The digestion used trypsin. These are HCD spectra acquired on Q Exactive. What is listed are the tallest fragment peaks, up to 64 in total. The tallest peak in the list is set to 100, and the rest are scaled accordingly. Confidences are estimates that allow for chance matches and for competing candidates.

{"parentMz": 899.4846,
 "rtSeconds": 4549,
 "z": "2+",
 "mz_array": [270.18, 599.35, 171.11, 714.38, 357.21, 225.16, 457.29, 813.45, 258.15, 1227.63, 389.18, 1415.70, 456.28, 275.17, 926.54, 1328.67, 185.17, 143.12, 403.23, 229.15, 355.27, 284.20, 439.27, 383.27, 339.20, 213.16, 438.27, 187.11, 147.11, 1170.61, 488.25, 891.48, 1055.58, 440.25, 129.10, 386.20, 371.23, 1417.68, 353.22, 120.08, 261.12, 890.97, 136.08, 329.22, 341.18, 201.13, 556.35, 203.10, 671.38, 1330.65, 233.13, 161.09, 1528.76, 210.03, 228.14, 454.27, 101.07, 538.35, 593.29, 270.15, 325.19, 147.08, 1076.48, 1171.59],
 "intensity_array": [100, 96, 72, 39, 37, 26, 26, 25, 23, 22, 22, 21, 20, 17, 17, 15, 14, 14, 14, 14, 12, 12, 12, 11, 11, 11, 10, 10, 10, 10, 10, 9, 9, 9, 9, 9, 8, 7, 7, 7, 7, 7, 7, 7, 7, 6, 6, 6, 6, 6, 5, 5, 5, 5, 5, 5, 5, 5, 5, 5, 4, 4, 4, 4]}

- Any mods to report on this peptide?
  No modification to report.

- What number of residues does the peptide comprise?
  Number of residues: 18.

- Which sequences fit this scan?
  VAVLSTGDELVDPVQGAK, probability 99%

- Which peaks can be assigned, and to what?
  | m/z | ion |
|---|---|
| 101.07 | immonium Q |
| 129.10 | y1-H2O |
| 143.12 | a2 |
| 147.11 | y1 |
| 171.11 | b2 |
| 185.17 | int. VL-CO |
| 201.13 | y2-NH3 |
| 213.16 | int. VL |
| 228.14 | int. VQ |
| 258.15 | y3-NH3 |
| 270.18 | b3 |
| 275.17 | y3 |
| 284.20 | int. AVL |
| 325.19 | int. PVQ |
| 355.27 | a4 |
| 371.23 | int. AVLS |
| 383.27 | b4 |
| 386.20 | y4-NH3 |
| 403.23 | y4 |
| 599.35 | y6 |
| 714.38 | y7 |
| 813.45 | y8 |
| 890.97 | precursor-NH3^2 |
| 926.54 | y9 |
| 1055.58 | y10 |
| 1170.61 | y11 |
| 1227.63 | y12 |
| 1328.67 | y13 |
| 1415.70 | y14 |

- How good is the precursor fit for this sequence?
  Compared with the calculated m/z (899.4833), the error amounts to +1.5 ppm.

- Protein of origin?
  Molybdopterin biosynthesis protein CNX1 (AXG93_4295s1190, A0A176WB58), residues 166 to 183; the same sequence is also encoded elsewhere (other genes: 1).

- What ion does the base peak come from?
  m/z 270.18 is due to b3, that is, the first 3 residues (VAV), charge 1+.

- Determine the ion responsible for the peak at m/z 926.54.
  Ion: y9. m/z: 926.54. Corresponds to the last 9 residues (LVDPVQGAK), charge 1+.